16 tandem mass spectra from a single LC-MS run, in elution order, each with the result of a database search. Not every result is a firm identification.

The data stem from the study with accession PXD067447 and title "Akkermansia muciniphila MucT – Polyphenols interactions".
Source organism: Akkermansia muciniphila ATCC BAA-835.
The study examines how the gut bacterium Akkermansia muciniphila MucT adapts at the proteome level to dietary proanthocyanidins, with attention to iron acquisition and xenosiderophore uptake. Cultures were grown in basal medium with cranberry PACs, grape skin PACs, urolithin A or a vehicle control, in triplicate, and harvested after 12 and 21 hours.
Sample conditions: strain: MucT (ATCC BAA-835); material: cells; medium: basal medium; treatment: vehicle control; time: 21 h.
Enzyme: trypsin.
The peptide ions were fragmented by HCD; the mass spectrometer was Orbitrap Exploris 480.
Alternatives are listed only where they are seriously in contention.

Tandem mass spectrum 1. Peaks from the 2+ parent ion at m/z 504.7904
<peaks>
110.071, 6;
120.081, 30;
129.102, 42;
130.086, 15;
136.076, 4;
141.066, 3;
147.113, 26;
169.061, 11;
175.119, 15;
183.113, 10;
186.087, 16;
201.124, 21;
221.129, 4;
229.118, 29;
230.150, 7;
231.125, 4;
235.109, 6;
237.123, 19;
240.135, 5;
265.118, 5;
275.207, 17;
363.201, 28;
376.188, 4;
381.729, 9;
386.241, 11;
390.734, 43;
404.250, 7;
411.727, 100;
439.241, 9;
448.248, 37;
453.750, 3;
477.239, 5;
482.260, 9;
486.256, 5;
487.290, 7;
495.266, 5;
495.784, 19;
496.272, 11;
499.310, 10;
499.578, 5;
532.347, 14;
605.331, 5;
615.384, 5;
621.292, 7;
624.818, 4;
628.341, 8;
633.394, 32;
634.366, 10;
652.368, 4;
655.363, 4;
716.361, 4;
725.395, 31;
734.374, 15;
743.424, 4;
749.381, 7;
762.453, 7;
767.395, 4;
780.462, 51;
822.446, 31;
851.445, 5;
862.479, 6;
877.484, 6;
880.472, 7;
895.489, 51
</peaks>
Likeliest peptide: LDFTKEKK, 99%
Cleavages seen: 7 of 7 | Measured neutral mass: 1007.566 Da
Peak identities:
147.113: y(1)
275.207: y(2)
404.250: y(3)
532.347: y(4)
633.394: y(5)
780.462: y(6)
390.734: y(6)++
895.489: y(7)
448.248: y(7)++
229.118: b(2)
376.188: b(3)
477.239: b(4)
605.331: b(5)
734.374: b(6)
129.102: y(1)-H2O
130.086: y(1)-NH3
386.241: y(3)-H2O
615.384: y(5)-H2O
762.453: y(6)-H2O
381.729: y(6)-H2O++
877.484: y(7)-H2O
439.241: y(7)-H2O++
716.361: b(6)-H2O
201.124: a(2)
495.784: p-H2O++
496.272: p-NH3++
230.150: internal-TK
487.290: internal-TKEK
120.081: imm(F)

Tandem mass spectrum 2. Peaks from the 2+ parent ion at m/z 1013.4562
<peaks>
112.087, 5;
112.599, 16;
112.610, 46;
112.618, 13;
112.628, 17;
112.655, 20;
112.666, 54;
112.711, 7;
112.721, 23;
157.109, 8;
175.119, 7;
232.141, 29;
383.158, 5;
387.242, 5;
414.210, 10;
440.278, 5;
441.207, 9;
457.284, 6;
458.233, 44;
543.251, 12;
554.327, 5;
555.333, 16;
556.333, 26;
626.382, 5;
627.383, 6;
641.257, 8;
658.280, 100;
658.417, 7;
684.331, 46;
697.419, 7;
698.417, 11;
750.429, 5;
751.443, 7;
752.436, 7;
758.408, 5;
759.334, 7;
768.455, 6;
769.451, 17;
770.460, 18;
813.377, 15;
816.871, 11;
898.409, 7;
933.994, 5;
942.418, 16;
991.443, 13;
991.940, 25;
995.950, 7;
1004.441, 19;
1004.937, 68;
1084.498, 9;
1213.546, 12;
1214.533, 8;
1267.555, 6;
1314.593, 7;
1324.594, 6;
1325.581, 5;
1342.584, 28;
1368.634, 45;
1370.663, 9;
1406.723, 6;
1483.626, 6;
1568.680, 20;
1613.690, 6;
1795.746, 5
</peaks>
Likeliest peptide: RQEEDTPVEEEPEPEGR, 99%
Cleavages seen: 10 of 16 | Measured neutral mass: 2024.898 Da
Peak identities:
175.119: y(1)
232.141: y(2)
458.233: y(4)
684.331: y(6)
813.377: y(7)
942.418: y(8)
1267.555: y(11)
1368.634: y(12)
1483.626: y(13)
414.210: b(3)
543.251: b(4)
658.280: b(5)
759.334: b(6)
1084.498: b(9)
1213.546: b(10)
1342.584: b(11)
1568.680: b(13)
157.109: y(1)-H2O
441.207: y(4)-NH3
641.257: b(5)-NH3
1004.441: p-H2O++
1004.937: p-NH3++
112.087: imm(R-NH3)

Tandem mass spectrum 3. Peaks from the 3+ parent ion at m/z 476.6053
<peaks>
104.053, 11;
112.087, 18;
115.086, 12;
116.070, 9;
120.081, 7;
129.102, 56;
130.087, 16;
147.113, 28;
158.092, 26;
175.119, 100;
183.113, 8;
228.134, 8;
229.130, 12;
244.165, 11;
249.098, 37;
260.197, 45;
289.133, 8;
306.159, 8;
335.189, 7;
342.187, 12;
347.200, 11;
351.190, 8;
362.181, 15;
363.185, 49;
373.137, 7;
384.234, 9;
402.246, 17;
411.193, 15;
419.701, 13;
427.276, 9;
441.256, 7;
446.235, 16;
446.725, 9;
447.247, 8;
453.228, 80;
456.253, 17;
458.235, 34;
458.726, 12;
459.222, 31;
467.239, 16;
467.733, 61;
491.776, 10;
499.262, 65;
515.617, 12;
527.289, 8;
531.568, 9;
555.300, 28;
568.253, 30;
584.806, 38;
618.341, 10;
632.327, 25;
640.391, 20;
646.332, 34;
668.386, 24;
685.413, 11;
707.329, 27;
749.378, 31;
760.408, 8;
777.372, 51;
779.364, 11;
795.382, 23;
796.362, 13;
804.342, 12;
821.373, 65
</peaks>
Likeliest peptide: RGQVNLKDAADIK, 99%
Cleavages seen: 10 of 12 | Measured neutral mass: 1426.794 Da
Peak identities:
147.113: y(1)
260.197: y(2)
632.327: y(6)
760.408: y(7)
342.187: b(3)
441.256: b(4)
555.300: b(5)
668.386: b(6)
456.253: b(8)++
491.776: b(9)++
527.289: b(10)++
584.806: b(11)++
129.102: y(1)-H2O
130.087: y(1)-NH3
447.247: b(8)-H2O++
640.391: a(6)
112.087: imm(R-NH3)
Likely interfering peptide: LNRDFMR [z=2] - y(1) 175.119, b(2) 228.134, y(2) 306.159, b(3) 384.234, y(3) 453.228, b(4) 499.262, y(4) 568.253, b(5) 646.332, b(6) 777.372

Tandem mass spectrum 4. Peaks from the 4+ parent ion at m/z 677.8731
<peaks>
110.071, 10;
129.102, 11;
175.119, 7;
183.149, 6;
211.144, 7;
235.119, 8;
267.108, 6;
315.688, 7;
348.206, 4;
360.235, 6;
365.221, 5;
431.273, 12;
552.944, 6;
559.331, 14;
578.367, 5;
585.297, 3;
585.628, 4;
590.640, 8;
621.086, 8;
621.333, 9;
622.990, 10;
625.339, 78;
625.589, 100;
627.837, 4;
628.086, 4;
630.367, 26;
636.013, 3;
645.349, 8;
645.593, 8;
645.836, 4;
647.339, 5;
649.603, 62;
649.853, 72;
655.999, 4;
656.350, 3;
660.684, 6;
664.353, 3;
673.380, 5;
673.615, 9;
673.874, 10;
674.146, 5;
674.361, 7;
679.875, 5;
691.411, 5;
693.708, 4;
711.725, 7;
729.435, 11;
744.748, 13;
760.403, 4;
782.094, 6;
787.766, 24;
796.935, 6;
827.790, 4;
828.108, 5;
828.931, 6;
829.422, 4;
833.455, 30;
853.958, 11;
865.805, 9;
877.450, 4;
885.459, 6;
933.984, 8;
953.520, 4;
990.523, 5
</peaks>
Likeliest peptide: IPHEVLNAKNHQREAEIVAQAGKR, 99%
Cleavages seen: 15 of 23 | Measured neutral mass: 2707.463 Da
Peak identities:
175.119: y(1)
360.235: y(3)
431.273: y(4)
559.331: y(5)
630.367: y(6)
315.688: y(6)++
729.435: y(7)
365.221: y(7)++
796.935: y(14)++
853.958: y(15)++
953.520: y(17)++
636.013: y(17)+++
711.725: y(19)+++
744.748: y(20)+++
787.766: y(21)+++
833.455: y(22)+++
625.339: y(22)++++
865.805: y(23)+++
649.603: y(23)++++
211.144: b(2)
348.206: b(3)
933.984: b(16)++
622.990: b(16)+++
990.523: b(17)++
660.684: b(17)+++
693.708: b(18)+++
183.149: a(2)
673.615: p-NH3++++
110.071: imm(H)
625.589: y(22)++++ M+1
649.853: y(23)++++ M+1

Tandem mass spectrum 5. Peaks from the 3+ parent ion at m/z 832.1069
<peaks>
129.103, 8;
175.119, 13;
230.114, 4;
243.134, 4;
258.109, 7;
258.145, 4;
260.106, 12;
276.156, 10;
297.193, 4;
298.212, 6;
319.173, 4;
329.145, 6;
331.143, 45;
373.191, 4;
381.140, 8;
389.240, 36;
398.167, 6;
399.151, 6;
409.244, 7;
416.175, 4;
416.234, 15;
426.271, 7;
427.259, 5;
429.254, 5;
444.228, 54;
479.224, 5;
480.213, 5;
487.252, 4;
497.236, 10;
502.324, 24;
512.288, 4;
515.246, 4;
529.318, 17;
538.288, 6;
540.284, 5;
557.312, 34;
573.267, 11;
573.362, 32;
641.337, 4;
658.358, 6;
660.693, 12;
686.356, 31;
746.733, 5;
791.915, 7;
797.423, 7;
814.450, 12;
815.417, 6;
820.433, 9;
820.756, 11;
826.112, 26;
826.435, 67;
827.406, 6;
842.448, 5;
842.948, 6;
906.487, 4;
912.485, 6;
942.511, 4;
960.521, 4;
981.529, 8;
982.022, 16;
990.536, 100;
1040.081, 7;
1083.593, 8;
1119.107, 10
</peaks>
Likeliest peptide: QEASVPAKTPEELQQEELRRR, 90%
Cleavages seen: 8 of 20 | Measured neutral mass: 2493.299 Da
Peak identities:
175.119: y(1)
791.915: y(12)++
842.448: y(13)++
906.487: y(14)++
990.536: y(16)++
1040.081: y(17)++
1083.593: y(18)++
1119.107: y(19)++
258.109: b(2)
329.145: b(3)
416.175: b(4)
515.246: b(5)
912.485: b(9)
981.529: y(16)-H2O++
982.022: y(16)-NH3++
398.167: b(4)-H2O
399.151: b(4)-NH3
497.236: b(5)-H2O
230.114: a(2)
487.252: a(5)
826.112: p-H2O+++
826.435: p-NH3+++
258.145: internal-ASV
297.193: internal-PAK
842.948: y(13)++ M+1

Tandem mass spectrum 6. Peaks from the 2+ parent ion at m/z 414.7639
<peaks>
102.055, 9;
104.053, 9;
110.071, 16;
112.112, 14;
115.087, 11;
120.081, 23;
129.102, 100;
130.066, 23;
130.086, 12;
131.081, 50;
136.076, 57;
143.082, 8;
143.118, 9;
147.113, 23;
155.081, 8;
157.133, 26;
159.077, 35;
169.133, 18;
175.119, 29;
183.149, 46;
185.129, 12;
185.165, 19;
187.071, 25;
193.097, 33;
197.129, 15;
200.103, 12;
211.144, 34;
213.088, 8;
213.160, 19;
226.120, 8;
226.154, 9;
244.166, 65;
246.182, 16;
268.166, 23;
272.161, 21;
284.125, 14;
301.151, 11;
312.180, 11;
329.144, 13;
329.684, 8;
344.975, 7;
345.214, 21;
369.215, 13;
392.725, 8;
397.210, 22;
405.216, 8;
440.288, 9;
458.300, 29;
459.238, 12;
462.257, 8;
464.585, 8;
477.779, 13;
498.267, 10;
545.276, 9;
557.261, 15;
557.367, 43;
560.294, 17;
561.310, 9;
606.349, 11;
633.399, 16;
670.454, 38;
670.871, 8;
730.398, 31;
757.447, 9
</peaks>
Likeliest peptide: SALVITPK, 99%
Cleavages seen: 6 of 7 | Measured neutral mass: 827.513 Da
Peak identities:
147.113: y(1)
244.166: y(2)
345.214: y(3)
458.300: y(4)
557.367: y(5)
670.454: y(6)
159.077: b(2)
272.161: b(3)
129.102: y(1)-H2O
130.086: y(1)-NH3
226.154: y(2)-H2O
440.288: y(4)-H2O
131.081: a(2)

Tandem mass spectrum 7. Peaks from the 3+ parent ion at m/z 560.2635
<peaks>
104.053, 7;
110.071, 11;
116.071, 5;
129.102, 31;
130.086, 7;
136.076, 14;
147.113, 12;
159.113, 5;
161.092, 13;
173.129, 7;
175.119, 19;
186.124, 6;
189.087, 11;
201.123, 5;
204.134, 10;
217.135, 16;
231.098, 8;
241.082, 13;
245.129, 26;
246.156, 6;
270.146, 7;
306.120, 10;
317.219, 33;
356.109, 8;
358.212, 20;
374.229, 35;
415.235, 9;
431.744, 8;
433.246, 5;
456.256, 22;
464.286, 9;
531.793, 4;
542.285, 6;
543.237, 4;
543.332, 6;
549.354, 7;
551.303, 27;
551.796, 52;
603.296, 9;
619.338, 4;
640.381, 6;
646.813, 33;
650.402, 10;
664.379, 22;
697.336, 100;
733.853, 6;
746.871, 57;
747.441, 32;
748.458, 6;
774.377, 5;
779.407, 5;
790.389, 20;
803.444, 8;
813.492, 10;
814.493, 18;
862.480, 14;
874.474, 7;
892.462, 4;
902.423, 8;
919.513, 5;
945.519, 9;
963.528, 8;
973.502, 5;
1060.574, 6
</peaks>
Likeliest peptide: MLEEHFMEHYGKK, 90%
Cleavages seen: 3 of 12 | Measured neutral mass: 1677.769 Da
Peak identities:
147.113: y(1)
774.377: y(12)++
245.129: b(2)
129.102: y(1)-H2O
130.086: y(1)-NH3
217.135: a(2)
104.053: imm(M)
110.071: imm(H)
136.076: imm(Y)
Likely interfering peptide: RAIDIAYAAR [z=2] - y(1) 175.119, y(2) 246.156, b(4) 456.256, b(6) 640.381, y(6) 664.379, y(7) 779.407, b(7) 803.444, b(8) 874.474, b(9) 945.519, y(9) 963.528

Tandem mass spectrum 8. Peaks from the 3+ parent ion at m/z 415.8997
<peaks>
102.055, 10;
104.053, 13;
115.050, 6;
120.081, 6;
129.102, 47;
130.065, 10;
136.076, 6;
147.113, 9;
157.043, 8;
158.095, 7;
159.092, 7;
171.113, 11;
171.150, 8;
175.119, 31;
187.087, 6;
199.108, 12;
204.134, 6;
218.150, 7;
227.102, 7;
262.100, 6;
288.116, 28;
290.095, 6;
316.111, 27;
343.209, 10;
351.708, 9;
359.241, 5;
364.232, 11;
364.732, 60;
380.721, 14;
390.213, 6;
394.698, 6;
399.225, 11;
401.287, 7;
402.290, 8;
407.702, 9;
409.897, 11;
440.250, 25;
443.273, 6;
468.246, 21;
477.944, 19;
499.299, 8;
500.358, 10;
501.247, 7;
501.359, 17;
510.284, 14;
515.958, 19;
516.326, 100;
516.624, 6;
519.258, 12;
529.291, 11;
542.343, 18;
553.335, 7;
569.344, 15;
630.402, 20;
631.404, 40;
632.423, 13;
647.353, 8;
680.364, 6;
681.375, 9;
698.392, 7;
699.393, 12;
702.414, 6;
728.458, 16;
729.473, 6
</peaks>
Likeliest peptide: ELKDLKEWGK, 90%
Cleavages seen: 6 of 9 | Measured neutral mass: 1244.677 Da
Peak identities:
147.113: y(1)
204.134: y(2)
390.213: y(3)
519.258: y(4)
647.353: y(5)
380.721: y(6)++
129.102: y(1)-H2O
501.247: y(4)-H2O
468.246: b(4)-H2O
102.055: a(1)
409.897: p-H2O+++
159.092: imm(W)

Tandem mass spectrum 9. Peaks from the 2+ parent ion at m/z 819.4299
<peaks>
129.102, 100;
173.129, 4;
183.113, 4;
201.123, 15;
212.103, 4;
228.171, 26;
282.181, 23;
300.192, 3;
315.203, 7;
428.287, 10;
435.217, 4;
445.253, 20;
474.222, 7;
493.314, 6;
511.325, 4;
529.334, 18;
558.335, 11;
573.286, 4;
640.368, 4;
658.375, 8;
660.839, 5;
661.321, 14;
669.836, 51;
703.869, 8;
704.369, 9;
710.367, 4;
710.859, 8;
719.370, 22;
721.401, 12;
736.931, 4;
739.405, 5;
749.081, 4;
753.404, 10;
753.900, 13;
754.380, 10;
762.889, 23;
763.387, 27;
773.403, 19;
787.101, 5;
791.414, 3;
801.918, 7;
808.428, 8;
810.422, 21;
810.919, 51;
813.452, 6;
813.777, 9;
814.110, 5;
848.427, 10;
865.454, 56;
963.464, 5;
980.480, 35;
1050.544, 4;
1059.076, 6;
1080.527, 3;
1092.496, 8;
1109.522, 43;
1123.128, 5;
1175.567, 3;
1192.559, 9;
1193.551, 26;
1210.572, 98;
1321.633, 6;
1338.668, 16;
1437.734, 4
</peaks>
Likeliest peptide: ISVKTEDGSYLGRVN, 99%
Cleavages seen: 13 of 14 | Measured neutral mass: 1636.845 Da
Peak identities:
445.253: y(4)
558.335: y(5)
721.401: y(6)
808.428: y(7)
865.454: y(8)
980.480: y(9)
1109.522: y(10)
1210.572: y(11)
1338.668: y(12)
669.836: y(12)++
1437.734: y(13)
719.370: y(13)++
762.889: y(14)++
201.123: b(2)
300.192: b(3)
428.287: b(4)
529.334: b(5)
658.375: b(6)
773.403: b(7)
1080.527: b(10)
703.869: b(13)++
753.404: b(14)++
704.369: y(6)-NH3
848.427: y(8)-NH3
1092.496: y(10)-NH3
1192.559: y(11)-H2O
1193.551: y(11)-NH3
1321.633: y(12)-NH3
661.321: y(12)-NH3++
710.367: y(13)-H2O++
710.859: y(13)-NH3++
754.380: y(14)-NH3++
183.113: b(2)-H2O
282.181: b(3)-H2O
511.325: b(5)-H2O
640.368: b(6)-H2O
173.129: a(2)
810.422: p-H2O++
810.919: p-NH3++
228.171: internal-VK
315.203: internal-SVK
474.222: internal-KTED
753.900: b(14)++ M+1
763.387: y(14)++ M+1

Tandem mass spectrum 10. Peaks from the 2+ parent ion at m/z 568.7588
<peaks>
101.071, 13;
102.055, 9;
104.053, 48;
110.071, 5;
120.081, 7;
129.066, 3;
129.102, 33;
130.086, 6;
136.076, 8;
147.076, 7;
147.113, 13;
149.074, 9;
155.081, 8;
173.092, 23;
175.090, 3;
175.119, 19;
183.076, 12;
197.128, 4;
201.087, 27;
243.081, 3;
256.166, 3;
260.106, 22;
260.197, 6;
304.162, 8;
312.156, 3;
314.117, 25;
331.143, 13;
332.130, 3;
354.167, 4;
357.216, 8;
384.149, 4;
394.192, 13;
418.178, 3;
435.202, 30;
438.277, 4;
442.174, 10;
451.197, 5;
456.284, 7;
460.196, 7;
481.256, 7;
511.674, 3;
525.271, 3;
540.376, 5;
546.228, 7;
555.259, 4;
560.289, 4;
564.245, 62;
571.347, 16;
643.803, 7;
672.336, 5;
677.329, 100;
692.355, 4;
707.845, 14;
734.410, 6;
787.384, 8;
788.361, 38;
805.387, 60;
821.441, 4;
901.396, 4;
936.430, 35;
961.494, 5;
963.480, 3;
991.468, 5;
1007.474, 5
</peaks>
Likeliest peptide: EAMQLEMER, 99%
Cleavages seen: 8 of 8 | Measured neutral mass: 1135.503 Da
Peak identities:
175.119: y(1)
304.162: y(2)
435.202: y(3)
564.245: y(4)
677.329: y(5)
805.387: y(6)
936.430: y(7)
1007.474: y(8)
201.087: b(2)
332.130: b(3)
418.178: y(3)-NH3
787.384: y(6)-H2O
788.361: y(6)-NH3
394.192: y(6)-H2O++
183.076: b(2)-H2O
314.117: b(3)-H2O
442.174: b(4)-H2O
555.259: b(5)-H2O
102.055: a(1)
173.092: a(2)
260.106: internal-MQ
331.143: internal-AMQ
101.071: imm(Q)
104.053: imm(M)

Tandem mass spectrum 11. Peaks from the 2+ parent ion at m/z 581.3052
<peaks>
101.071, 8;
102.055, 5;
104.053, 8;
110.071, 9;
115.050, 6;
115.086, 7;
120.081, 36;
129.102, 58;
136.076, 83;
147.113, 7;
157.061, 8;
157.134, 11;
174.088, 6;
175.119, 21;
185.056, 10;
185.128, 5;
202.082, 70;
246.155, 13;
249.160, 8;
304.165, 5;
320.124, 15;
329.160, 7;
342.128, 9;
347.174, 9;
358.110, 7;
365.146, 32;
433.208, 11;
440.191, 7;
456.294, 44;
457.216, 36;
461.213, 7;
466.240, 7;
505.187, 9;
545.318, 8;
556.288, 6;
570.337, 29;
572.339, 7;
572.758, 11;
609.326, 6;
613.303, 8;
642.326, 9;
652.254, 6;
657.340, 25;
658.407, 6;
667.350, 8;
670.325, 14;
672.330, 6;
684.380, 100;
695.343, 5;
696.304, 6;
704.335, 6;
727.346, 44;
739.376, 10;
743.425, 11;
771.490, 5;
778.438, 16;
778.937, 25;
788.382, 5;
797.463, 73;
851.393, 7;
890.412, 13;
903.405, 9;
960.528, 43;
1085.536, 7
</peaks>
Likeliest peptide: SNYLNNPIAR, 99%
Cleavages seen: 7 of 9 | Measured neutral mass: 1160.596 Da
Peak identities:
175.119: y(1)
246.155: y(2)
456.294: y(4)
570.337: y(5)
684.380: y(6)
797.463: y(7)
960.528: y(8)
202.082: b(2)
365.146: b(3)
667.350: y(6)-NH3
185.056: b(2)-NH3
174.088: a(2)
157.134: internal-IA-CO
185.128: internal-IA
136.076: imm(Y)

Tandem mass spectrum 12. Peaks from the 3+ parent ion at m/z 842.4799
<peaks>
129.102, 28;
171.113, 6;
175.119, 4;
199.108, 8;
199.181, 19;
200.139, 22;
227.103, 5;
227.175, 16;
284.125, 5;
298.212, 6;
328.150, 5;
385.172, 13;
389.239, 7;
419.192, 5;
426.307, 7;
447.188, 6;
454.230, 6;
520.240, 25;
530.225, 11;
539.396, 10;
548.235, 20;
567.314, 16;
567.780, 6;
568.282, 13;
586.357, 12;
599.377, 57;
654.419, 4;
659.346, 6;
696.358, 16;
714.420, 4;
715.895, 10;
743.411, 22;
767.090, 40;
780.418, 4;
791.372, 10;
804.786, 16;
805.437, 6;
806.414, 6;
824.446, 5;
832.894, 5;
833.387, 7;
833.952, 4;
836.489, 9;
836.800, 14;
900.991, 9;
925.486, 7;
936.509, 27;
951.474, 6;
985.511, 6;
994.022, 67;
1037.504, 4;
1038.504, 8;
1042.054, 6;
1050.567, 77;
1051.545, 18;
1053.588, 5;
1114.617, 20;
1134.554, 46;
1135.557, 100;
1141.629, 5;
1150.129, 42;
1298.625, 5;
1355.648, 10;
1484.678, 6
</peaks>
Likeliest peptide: LLAKIDAQLESGDRKPIKTWSR, 90%
Cleavages seen: 11 of 21 | Measured neutral mass: 2524.418 Da
Peak identities:
175.119: y(1)
586.357: y(9)++
715.895: y(12)++
780.418: y(13)++
900.991: y(15)++
936.509: y(16)++
994.022: y(17)++
1050.567: y(18)++
1114.617: y(19)++
743.411: y(19)+++
1150.129: y(20)++
767.090: y(20)+++
804.786: y(21)+++
227.175: b(2)
298.212: b(3)
426.307: b(4)
539.396: b(5)
654.419: b(6)
985.511: y(17)-NH3++
1042.054: y(18)-NH3++
199.181: a(2)
836.800: p-NH3+++
Likely interfering peptide: TPEGYPSGSFGPTTAGR [z=2] - b(2) 199.108, b(3) 328.150, b(4) 385.172, b(5) 548.235, y(7) 659.346, y(8) 806.414, y(11) 1037.504, y(12) 1134.554

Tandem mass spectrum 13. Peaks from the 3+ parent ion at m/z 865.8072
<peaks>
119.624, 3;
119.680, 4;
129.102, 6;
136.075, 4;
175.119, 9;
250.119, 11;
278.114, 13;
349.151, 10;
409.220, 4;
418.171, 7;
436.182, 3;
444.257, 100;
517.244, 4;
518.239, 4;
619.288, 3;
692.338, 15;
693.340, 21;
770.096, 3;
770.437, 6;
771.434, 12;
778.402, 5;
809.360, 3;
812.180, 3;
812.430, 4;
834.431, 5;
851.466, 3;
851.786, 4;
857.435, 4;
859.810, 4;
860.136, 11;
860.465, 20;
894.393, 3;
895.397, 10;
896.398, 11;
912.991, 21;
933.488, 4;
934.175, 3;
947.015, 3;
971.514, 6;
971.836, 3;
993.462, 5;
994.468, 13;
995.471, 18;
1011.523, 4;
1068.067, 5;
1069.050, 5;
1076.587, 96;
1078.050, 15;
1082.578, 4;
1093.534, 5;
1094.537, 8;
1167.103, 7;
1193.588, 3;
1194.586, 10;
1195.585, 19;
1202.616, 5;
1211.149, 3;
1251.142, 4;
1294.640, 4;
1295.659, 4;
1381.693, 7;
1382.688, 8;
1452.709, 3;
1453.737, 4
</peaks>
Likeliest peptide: SAEQFEIRTHKRLLDIVDPTAR, 60%
Measured neutral mass: 2594.400 Da
Peak identities:
175.119: y(1)
444.257: y(4)
771.434: y(7)
912.991: b(15)++
1076.587: b(18)++
1211.149: b(21)++
1068.067: b(18)-NH3++
859.810: p-H2O+++
860.136: p-NH3+++
860.465: p-NH3+++ M+1
Likely interfering peptide: NYASVTVVSDPADYAR [z=2] - b(2) 278.114, b(3) 349.151, y(3) 409.220, b(4) 436.182, y(6) 692.338, b(8) 834.431, y(8) 894.393, y(9) 993.462, y(11) 1193.588

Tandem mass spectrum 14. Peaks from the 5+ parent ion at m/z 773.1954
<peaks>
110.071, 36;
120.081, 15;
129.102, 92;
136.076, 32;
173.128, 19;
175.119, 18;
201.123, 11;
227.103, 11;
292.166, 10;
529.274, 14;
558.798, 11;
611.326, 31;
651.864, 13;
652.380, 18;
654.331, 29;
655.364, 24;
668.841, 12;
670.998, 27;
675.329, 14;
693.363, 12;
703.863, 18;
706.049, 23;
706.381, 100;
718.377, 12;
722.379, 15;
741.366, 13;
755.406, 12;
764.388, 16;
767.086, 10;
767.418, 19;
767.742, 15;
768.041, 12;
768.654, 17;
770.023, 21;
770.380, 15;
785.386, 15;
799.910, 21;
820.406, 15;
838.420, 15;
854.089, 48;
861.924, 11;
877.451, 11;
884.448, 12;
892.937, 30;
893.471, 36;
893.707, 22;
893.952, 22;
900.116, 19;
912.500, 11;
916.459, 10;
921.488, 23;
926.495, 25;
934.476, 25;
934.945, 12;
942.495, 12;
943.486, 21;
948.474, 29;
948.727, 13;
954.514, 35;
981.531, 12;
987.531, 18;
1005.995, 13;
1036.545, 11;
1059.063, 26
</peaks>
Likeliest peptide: KYKVSLFDALHPLSDHPEWYVDGLHPTEQGARR, 90%
Cleavages seen: 10 of 32 | Measured neutral mass: 3860.941 Da
Peak identities:
175.119: y(1)
611.326: y(11)++
668.841: y(12)++
718.377: y(13)++
799.910: y(14)++
1005.995: y(17)++
670.998: y(17)+++
854.089: y(22)+++
292.166: b(2)
651.864: b(11)++
926.495: b(16)++
693.363: b(18)+++
900.116: b(23)+++
110.071: imm(H)
120.081: imm(F)
136.076: imm(Y)

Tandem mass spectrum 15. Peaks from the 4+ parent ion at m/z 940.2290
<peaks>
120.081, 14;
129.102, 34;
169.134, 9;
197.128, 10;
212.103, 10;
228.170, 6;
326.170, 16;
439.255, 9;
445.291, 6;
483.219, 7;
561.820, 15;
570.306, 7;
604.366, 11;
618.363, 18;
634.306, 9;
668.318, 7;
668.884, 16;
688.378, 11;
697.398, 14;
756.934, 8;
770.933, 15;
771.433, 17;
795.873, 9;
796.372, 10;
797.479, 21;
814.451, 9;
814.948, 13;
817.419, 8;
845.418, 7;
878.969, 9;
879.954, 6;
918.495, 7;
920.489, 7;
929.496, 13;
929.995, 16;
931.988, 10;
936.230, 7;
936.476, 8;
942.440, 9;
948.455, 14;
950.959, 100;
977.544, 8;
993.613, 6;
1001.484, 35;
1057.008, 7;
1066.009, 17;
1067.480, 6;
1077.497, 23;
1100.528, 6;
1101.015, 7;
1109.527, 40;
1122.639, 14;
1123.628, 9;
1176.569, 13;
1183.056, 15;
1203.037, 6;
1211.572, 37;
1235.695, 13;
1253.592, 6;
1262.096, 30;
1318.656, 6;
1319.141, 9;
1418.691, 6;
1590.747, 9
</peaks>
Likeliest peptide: VKKVGPGMPVEITGFSETPNVGDELVEMENERAAK, 99%
Cleavages seen: 19 of 34 | Measured neutral mass: 3756.887 Da
Peak identities:
445.291: y(4)
688.378: y(6)
817.419: y(7)
948.455: y(8)
1077.497: y(9)
1176.569: y(10)
1418.691: y(12)
1590.747: y(14)
795.873: y(14)++
845.418: y(15)++
950.959: y(17)++
634.306: y(17)+++
1001.484: y(18)++
1066.009: y(19)++
1109.527: y(20)++
1183.056: y(21)++
1211.572: y(22)++
1262.096: y(23)++
228.170: b(2)
797.479: b(8)
1122.639: b(11)
561.820: b(11)++
1235.695: b(12)
618.363: b(12)++
668.884: b(13)++
697.398: b(14)++
770.933: b(15)++
814.451: b(16)++
878.969: b(17)++
929.496: b(18)++
129.102: y(1)-H2O
942.440: y(17)-NH3++
1057.008: y(19)-H2O++
1100.528: y(20)-H2O++
1101.015: y(20)-NH3++
1203.037: y(22)-NH3++
1253.592: y(23)-NH3++
439.255: b(9)-NH3++
920.489: b(18)-H2O++
169.134: internal-PV-CO
197.128: internal-PV
212.103: internal-PN
326.170: internal-PVE
483.219: internal-PNVGD
120.081: imm(F)
771.433: b(15)++ M+1
796.372: y(14)++ M+1
814.948: b(16)++ M+1
929.995: b(18)++ M+1

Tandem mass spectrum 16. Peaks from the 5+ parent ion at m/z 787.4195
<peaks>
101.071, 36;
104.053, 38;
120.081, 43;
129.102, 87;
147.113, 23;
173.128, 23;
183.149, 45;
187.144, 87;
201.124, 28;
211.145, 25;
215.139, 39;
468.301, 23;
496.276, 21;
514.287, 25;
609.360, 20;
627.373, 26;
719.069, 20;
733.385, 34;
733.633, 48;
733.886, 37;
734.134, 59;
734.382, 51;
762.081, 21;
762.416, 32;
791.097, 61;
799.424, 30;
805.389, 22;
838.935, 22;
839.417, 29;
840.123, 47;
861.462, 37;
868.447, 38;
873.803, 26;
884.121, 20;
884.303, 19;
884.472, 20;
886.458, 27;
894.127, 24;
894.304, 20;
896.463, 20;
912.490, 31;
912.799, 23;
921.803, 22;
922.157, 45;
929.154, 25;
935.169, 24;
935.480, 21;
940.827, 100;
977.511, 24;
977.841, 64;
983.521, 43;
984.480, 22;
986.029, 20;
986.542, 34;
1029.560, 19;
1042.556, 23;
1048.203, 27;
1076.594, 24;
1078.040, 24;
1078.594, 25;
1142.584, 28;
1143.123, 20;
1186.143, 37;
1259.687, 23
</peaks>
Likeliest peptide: VTIEALGDSVQGGSTFSEALAQHPRIFDRLFVNMVK, 90%
Cleavages seen: 15 of 35 | Measured neutral mass: 3932.061 Da
Peak identities:
147.113: y(1)
986.029: y(16)++
719.069: y(18)+++
762.081: y(19)+++
1186.143: y(20)++
791.097: y(20)+++
1259.687: y(21)++
840.123: y(21)+++
873.803: y(22)+++
921.803: y(24)+++
940.827: y(25)+++
983.521: y(26)+++
201.124: b(2)
514.287: b(5)
627.373: b(6)
799.424: b(8)
886.458: b(9)
129.102: y(1)-H2O
977.511: y(16)-NH3++
496.276: b(5)-H2O
609.360: b(6)-H2O
868.447: b(9)-H2O
173.128: a(2)
101.071: imm(Q)
104.053: imm(M)
120.081: imm(F)
762.416: y(19)+++ M+1